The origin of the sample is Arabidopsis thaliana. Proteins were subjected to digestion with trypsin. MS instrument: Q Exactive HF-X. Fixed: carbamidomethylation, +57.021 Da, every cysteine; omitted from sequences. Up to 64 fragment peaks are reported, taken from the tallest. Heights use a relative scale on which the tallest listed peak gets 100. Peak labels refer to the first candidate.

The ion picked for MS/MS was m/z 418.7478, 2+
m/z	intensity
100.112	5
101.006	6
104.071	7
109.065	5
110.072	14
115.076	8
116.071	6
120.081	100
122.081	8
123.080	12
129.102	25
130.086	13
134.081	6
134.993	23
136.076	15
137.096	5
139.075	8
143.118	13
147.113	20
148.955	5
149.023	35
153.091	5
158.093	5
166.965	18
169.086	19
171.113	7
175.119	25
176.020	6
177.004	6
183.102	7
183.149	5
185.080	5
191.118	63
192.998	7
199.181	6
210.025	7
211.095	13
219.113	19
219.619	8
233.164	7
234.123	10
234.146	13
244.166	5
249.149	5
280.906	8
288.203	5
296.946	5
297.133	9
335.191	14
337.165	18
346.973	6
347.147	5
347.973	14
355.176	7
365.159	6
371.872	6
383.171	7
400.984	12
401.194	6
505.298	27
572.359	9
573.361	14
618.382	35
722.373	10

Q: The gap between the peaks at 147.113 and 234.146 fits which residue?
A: It works out to 87.033, which fits serine (S) (residue mass 87.032).

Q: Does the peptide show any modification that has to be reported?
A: None.

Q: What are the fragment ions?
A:
147.113: y1 +K
234.146: y2 +S
335.191: y3 +T
505.298: y5 +GL
618.382: y6 +L
219.113: b2 +AF
129.102: y1-H2O
130.086: y1-NH3
191.118: a2
120.081: immonium F

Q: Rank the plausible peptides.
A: AFLGLTSK [high]

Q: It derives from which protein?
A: High mobility group B protein 10 (HMGB10, Q9LTT3), residues 52 to 59 (not unique: other genes encoding it, 2).

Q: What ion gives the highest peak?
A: Identity of m/z 120.081: immonium F - the immonium ion of phenylalanine.

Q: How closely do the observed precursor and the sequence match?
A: Compared with the calculated m/z (418.7475), the error amounts to +0.8 ppm.

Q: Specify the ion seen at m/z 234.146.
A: The peak at m/z 234.146 is assigned to y2, which represents the last 2 residues (SK), charge 1+.